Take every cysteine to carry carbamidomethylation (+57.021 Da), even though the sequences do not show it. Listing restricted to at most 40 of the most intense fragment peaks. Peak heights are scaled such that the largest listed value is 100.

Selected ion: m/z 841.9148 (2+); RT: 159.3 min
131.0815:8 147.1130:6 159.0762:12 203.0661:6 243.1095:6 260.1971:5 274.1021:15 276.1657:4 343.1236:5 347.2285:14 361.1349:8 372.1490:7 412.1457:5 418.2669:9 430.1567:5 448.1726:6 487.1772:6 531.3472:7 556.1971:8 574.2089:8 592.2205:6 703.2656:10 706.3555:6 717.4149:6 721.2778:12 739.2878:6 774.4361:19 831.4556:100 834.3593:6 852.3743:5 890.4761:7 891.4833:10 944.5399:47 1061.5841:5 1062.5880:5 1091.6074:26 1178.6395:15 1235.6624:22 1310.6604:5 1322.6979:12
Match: SADSSGSFIGGGELASLK (99%)
Chemical formula: C71H115N19O28; Calculated mass: 1681.8159 Da; Precursor mass error: -0.5 ppm; Intensity explained: 82%; Bonds covered: 15 of 17; Peptide ends: one end was not made by the enzyme
Labelled peaks:
| m/z | ion |
|---|---|
| 131.08 | a2 |
| 147.11 | y1 |
| 159.08 | b2 |
| 203.07 | int(DS) |
| 260.20 | y2 |
| 274.10 | b3 |
| 343.12 | b4-H2O |
| 347.23 | y3 |
| 361.13 | b4 |
| 418.27 | y4 |
| 430.16 | b5-H2O |
| 487.18 | b6-H2O |
| 531.35 | y5 |
| 574.21 | b7-H2O |
| 592.22 | b7 |
| 717.41 | y7 |
| 721.28 | b8-H2O |
| 739.29 | b8 |
| 774.44 | y8 |
| 831.46 | y9 |
| 834.36 | b9-H2O |
| 852.37 | b9 |
| 944.54 | y10 |
| 1091.61 | y11 |
| 1178.64 | y12 |
| 1235.66 | y13 |
| 1322.70 | y14 |

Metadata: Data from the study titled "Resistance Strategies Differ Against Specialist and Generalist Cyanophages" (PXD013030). The proteins underwent trypsin digestion. The measurements used Q Exactive as the mass spectrometer and HCD for fragmentation.